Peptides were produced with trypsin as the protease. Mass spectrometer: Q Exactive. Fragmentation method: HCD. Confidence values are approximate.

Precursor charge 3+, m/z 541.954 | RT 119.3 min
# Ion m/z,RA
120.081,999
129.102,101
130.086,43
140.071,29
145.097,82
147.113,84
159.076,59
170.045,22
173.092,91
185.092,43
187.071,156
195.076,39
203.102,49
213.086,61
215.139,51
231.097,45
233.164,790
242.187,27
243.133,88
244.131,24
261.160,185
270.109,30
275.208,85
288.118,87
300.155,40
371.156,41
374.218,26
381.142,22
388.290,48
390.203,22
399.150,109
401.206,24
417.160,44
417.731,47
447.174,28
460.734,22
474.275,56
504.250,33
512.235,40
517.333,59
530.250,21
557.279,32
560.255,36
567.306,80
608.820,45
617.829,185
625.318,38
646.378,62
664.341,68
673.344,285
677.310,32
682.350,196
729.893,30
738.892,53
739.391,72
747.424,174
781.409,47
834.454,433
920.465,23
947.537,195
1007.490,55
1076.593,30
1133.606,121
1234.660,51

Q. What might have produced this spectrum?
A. FLETGELSTEELKK
Probability correct: 0.99

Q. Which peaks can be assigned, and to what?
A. imm F (120.081), y1-H2O (129.102), y1-NH3 (130.086), y1 (147.113), int. TG (159.076), int. GE (187.071), int. ET-CO (203.102), int. ET-H2O (213.086), int. LE-CO (215.139), int. ET (231.097), a2 (233.164), int. LK (242.187), int. LE (243.133), b2 (261.160), int. ETG-H2O (270.109), y2 (275.208), int. ETG (288.118), int. GEL (300.155), y6++ (374.218), y3 (388.290), b3 (390.203), int. LETG (401.206), int. ETGE (417.160), y7++ (417.731), int. STEE (447.174), y8++ (474.275), y4 (517.333), y10++ (567.306), y11-H2O++ (608.820), y11++ (617.829), y5 (646.378), y12-H2O++ (673.344), b6 (677.310), y12++ (682.350), y13-H2O++ (729.893), y13++ (738.892), y13++ iso1 (739.391), y6 (747.424), y7 (834.454), y8 (947.537), y9 (1076.593), y10 (1133.606), y11 (1234.660)

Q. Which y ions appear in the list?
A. y1, y2, y3, y4, y5, y6, y7, y8, y9, y10, y11, y12 and y13.

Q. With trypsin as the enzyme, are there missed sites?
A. 1 missed: after K13.